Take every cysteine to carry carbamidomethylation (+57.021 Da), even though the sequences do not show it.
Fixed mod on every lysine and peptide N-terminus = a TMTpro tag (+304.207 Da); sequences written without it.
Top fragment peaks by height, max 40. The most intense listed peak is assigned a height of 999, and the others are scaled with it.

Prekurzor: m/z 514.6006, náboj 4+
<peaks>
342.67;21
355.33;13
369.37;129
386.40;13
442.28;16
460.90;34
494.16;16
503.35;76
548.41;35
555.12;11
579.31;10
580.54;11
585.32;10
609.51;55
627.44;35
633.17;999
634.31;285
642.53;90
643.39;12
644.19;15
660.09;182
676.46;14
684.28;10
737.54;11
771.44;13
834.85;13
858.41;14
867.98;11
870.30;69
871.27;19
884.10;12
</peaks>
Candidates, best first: {"KPLKQPK": "secure"}
Molecular formula: C71[13C]28H171N15[15N]8O21
Theoretical neutral mass: 2054.3722 Da
Precursor error: +0.5 ppm
Explained intensity: 17%
Backbone bonds with an ion: 3 of 6
Source protein: Translation machinery-associated protein 7 (Tma7, Q8K003)
Position in protein: 10-16
Species: Mus musculus
Residues whose order the peaks leave open: P2-K4, P6-K7
Assignments:
660.09 y6 2+
369.37 b1 2+
548.41 y2
460.90 b4 3+

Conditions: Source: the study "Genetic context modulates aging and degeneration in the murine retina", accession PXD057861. Biological source: Mus musculus. Sample conditions: material: retina; mixed conditions: nine mouse strains at 4, 12 and 18 months, both sexes, plus pooled carrier channel. Cleaved with trypsin. Data were collected with CID fragmentation on Orbitrap Eclipse. Low-resolution MS/MS; allow 0.5 m/z on fragment masses.